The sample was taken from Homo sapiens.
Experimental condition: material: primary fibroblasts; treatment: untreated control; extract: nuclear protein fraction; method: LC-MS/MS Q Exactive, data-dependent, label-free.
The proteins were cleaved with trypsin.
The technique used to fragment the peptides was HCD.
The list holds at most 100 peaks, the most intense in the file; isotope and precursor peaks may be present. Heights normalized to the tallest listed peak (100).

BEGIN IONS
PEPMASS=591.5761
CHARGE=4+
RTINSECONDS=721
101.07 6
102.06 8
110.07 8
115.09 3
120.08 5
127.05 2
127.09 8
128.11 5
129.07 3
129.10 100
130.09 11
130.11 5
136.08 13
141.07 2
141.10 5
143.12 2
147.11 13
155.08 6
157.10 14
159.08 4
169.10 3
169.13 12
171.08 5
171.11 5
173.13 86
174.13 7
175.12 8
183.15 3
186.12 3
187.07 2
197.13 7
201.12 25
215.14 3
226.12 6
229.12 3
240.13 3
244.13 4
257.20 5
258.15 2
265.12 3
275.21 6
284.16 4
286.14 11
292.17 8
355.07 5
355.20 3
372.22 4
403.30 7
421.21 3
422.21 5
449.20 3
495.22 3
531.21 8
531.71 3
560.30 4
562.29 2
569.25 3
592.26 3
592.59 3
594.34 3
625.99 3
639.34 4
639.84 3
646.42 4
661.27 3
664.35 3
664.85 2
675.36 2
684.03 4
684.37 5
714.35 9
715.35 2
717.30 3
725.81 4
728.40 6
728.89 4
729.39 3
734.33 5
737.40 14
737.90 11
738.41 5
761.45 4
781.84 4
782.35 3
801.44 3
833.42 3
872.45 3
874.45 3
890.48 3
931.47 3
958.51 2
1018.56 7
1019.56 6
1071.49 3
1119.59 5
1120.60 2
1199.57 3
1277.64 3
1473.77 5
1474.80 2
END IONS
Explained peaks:
- y1+, 147.11
- y2+, 275.21
- y3+, 403.30
- y5+, 646.42
- y6+, 761.45
- y9+, 1018.56
- y10+, 1119.59
- y10++, 560.30
- y12++, 639.34
- y15++, 801.44
- y19+++, 684.03
- b2+, 201.12
- b8+, 890.48
- b15+, 1473.77
- b15++, 737.40
- y1-H2O+, 129.10
- y1-NH3+, 130.09
- y2-H2O+, 257.20
- y6-H2O++, 372.22
- y16-NH3++, 874.45
- b15-H2O++, 728.40
- a2+, 173.13
- internal-VSA-H2O, 240.13
- internal-VSA, 258.15
- internal-PVS, 284.16
- internal-GVE, 286.14
- internal-PVSA, 355.20
- internal-EYK, 421.21
- internal-GVEY, 449.20
- imm E, 102.06
- imm Y, 136.08
- y1-H2O+ M+1, 130.11
- a2+ M+1, 174.13
- y12++ M+1, 639.84
- y19+++ M+1, 684.37
- b15++ M+1, 737.90
- b15++ M+2, 738.41
- y9+ M+1, 1019.56
- y10+ M+1, 1120.60
Candidate: SLIGVEYKPVSATGAEDKDKKK, probability 99%
Chemical formula: C104H175N27O35
Theoretical neutral mass: 2362.2744 Da
Precursor error: +0.4 ppm
Backbone bonds with an ion: 13 of 21
Protein's organism: Homo sapiens
Order not shown by the fragments: S1-L2, G4-Y7, P9-V10, S11-A12, G14-A15, K18-D19